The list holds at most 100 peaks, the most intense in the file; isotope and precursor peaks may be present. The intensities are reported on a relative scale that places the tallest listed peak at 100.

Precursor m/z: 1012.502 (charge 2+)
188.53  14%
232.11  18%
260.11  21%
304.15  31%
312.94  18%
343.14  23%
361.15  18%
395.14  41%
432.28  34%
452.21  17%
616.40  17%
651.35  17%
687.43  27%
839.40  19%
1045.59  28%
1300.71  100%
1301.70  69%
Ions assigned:
- 432.28: y3
- 616.40: y5
- 687.43: y6
- 1045.59: y10
- 1300.71: y13
- 395.14: b3
- 232.11: internal-C[+57.0215]V-CO
- 260.11: internal-C[+57.0215]V
- 343.14: internal-C[+57.0215]VT-H2O
- 361.15: internal-C[+57.0215]VT
- 1301.70: y13 isotope
Possible identities:
1. AYC[+57.0215]VTEPSAGSDVAAIK[+56.0262]TK, probability 40%
Neutral mass: 2022.989 Da

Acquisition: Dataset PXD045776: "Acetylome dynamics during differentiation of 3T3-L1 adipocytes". The sample was obtained from Mus musculus. The study follows how protein lysine acetylation changes during differentiation of mouse 3T3-L1 preadipocytes into mature adipocytes. Cells were sampled at the start of differentiation (day 0), an intermediate stage (day 5) and a terminal stage (day 10) in triplicate, and acetylated peptides were enriched and quantified label-free. Sample details: strain: 3T3-L1; material: differentiating adipocyte cells; extract: acetyl-lysine peptide immunoaffinity enrichment. Protease used: trypsin. The instrument was Q Exactive HF.